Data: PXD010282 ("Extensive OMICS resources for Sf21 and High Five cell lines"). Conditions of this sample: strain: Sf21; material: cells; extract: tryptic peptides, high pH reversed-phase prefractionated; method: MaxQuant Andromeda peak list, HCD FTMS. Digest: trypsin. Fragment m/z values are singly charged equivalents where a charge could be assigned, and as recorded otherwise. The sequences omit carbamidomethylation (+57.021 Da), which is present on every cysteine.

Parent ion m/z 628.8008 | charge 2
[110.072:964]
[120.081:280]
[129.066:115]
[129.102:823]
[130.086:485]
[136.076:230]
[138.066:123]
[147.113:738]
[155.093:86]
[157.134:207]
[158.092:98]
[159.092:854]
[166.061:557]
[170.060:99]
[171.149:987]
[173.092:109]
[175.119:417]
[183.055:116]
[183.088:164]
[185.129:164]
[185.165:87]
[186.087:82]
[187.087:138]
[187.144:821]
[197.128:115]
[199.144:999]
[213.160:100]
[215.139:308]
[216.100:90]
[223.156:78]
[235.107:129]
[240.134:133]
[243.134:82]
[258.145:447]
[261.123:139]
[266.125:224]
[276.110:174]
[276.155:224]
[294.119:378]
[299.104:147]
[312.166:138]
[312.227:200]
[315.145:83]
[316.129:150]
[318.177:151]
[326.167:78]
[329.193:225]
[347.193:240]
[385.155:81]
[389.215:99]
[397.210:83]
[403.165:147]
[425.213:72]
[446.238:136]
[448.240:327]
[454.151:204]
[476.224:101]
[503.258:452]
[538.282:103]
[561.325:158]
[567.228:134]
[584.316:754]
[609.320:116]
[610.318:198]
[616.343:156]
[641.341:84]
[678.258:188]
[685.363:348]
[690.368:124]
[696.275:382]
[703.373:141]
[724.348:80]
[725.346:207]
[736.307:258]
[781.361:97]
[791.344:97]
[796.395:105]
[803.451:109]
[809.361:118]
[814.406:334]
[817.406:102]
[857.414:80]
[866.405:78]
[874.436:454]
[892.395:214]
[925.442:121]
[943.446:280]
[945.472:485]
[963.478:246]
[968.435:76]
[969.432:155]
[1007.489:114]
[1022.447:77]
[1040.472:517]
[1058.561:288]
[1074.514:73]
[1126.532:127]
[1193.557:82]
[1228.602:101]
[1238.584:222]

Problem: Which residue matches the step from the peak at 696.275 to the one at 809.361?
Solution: The two peaks differ by 113.086; this matches leucine or isoleucine (L/I), residue mass 113.084.

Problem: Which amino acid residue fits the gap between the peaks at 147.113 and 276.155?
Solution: Observed 129.042, residue mass 129.043, matched to glutamate (E).

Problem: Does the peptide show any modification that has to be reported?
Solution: Reportable modification: yes; formylation on the N-terminus.

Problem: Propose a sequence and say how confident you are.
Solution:
- [+27.9949]-HQCLELTAEK | very likely, 90%

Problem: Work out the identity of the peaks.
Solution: 110.072 (H immonium), 129.102 (y1-H2O), 130.086 (y1-NH3), 138.066 (a1), 147.113 (y1), 166.061 (b1), 258.145 (y2-H2O), 266.125 (a2), 276.110 (b2-H2O), 276.155 (y2), 294.119 (b2), 347.193 (y3), 385.155 (internal-CLE-H2O), 403.165 (internal-CLE), 448.240 (y4), 454.151 (b3), 561.325 (y5), 690.368 (y6), 696.275 (b5), 781.361 (a6), 791.344 (b6-H2O), 803.451 (y7), 809.361 (b6), 892.395 (b7-H2O), 945.472 (y8-H2O), 963.478 (y8), 1074.514 (y9-NH3)

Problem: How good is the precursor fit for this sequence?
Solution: The calculated value is m/z 628.8006, and the resulting error is +0.3 ppm.